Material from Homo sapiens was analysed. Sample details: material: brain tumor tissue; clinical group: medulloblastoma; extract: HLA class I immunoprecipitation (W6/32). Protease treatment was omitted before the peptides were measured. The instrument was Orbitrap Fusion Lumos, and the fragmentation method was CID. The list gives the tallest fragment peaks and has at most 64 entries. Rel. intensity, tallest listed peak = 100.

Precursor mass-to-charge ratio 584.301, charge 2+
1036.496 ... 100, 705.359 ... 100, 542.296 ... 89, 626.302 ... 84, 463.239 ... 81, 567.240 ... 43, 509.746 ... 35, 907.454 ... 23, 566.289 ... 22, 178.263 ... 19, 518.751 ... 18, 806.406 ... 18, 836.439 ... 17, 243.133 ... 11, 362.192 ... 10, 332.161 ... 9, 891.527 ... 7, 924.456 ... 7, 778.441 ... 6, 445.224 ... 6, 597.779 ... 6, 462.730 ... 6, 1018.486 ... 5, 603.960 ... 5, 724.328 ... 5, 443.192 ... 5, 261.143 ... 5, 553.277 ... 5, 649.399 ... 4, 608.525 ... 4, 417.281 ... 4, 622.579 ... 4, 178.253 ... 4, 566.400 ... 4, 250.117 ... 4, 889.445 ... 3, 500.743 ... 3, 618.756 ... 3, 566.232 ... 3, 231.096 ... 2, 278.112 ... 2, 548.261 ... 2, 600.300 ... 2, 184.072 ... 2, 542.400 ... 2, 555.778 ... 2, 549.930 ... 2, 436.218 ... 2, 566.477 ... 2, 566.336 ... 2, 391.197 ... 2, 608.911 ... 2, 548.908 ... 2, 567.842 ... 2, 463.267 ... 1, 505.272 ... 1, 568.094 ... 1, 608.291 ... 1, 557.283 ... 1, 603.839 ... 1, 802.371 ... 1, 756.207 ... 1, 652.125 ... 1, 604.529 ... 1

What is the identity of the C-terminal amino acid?
Leucine or isoleucine, L/I.

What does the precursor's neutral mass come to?
By the relation M = (m/z − 1.00728) × 2, M is 1166.587 Da.

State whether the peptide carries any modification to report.
No, none to report.

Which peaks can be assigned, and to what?
261.143 [y2]; 362.192 [y3]; 463.239 [y4]; 626.302 [y5]; 836.439 [y7]; 332.161 [b3]; 542.296 [b5]; 705.359 [b6]; 806.406 [b7]; 907.454 [b8]; 1036.496 [b9]; 243.133 [y2-H2O]; 445.224 [y4-H2O]; 608.291 [y5-H2O]; 889.445 [b8-H2O]; 1018.486 [b9-H2O]; 231.096 [internal-TE]

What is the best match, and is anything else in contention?
APYPLYTTEL - almost certain, 99%
Further peaks fit a co-eluting peptide: NYIEFTRIL (2+, m/z 584.82): 278.112 [b2]; 391.197 [b3]; 649.399 [y5]; 778.441 [y6]; 891.527 [y7]; 924.456 [b7]